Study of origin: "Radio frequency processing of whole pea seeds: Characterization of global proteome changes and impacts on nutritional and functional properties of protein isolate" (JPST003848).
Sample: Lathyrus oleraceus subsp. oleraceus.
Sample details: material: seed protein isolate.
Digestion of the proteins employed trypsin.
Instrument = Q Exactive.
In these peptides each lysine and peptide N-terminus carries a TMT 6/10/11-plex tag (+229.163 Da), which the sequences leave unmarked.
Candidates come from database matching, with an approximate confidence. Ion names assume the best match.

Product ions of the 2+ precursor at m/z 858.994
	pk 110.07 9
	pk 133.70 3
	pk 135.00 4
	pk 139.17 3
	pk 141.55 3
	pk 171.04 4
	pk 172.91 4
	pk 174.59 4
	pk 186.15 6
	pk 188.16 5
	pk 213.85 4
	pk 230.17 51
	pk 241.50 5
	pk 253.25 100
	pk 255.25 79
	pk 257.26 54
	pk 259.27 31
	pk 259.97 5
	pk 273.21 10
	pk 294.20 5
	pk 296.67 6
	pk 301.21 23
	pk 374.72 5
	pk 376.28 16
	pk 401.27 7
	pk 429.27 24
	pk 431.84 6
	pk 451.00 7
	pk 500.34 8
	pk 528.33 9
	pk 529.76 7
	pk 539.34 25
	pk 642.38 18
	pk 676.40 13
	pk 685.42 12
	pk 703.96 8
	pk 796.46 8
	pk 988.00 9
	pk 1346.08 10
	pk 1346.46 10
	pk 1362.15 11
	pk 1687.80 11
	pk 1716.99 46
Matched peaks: 376.28 = y1 +K, 539.34 = y2 +Y, 676.40 = y3 +H, 301.21 = b1 +A, 429.27 = b2 +Q, 528.33 = b3 +V, 642.38 = b4 +N, 796.46 = b6-H2O, 273.21 = a1, 401.27 = a2, 500.34 = a3, 1716.99 = parent, 110.07 = immonium H, 230.17 = tag ion
Interpretation: AQVNATLNHYK 99%
Modifications: only the fixed ones
Source protein: Annexin (KIW84_022274, A0A9D4YC37)
Taxon: Pisum sativum
Order not shown by the fragments: A5-N8